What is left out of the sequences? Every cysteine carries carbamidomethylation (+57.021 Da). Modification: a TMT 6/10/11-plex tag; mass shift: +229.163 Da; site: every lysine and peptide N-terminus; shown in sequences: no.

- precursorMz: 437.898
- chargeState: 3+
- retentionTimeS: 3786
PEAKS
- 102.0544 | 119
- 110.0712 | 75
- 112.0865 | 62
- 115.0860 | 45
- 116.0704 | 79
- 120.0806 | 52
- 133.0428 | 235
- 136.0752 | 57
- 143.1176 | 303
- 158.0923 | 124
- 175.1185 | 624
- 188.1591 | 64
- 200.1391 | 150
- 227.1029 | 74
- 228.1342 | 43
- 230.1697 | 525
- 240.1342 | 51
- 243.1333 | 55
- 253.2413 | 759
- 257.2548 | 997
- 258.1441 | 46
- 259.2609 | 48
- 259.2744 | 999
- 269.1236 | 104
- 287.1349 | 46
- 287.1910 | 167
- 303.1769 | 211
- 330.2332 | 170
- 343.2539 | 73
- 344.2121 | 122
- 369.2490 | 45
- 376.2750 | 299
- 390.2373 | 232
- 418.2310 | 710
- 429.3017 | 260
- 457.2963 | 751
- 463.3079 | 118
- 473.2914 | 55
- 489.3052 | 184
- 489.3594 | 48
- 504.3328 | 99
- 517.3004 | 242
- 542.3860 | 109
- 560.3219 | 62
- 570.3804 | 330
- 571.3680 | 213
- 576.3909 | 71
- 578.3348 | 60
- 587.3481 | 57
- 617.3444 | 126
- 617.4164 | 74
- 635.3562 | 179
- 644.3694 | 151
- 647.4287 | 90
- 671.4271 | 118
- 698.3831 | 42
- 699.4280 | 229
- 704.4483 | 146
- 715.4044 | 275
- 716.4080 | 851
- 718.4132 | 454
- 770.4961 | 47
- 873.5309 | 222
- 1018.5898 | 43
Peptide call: GMVCGDSK (99%)
Modified residues: only the fixed ones; Matched intensity: 23%; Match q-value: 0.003; Protein: Elongation factor 1-alpha (EF1-alpha, Q6BD10); Protein positions: 323-330; Precursor neutral mass: 1310.672 Da
Explained peaks: immonium C(cam) = 133.04, intact tag = 230.17, b1 = 287.19, y1 = 376.28, a2 = 390.24, b2 = 418.23, y2 = 463.31, a3 = 489.31, b3 = 517.30, y3-H2O = 560.32, y3 = 578.33, y4-H2O = 617.34, y4 = 635.36

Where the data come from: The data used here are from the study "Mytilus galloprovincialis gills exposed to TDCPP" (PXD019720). The biological source of the sample is Mytilus galloprovincialis. Experimental condition: run type: fraction series; material: gills; mixed conditions: control, solvent control (acetone) and TDCPP 10 µg/L at 7 and 28 days; extract: high pH reversed-phase peptide fraction; fraction: fraction 4. Digestion of the proteins employed trypsin. Note that the instrument was LTQ Orbitrap Elite.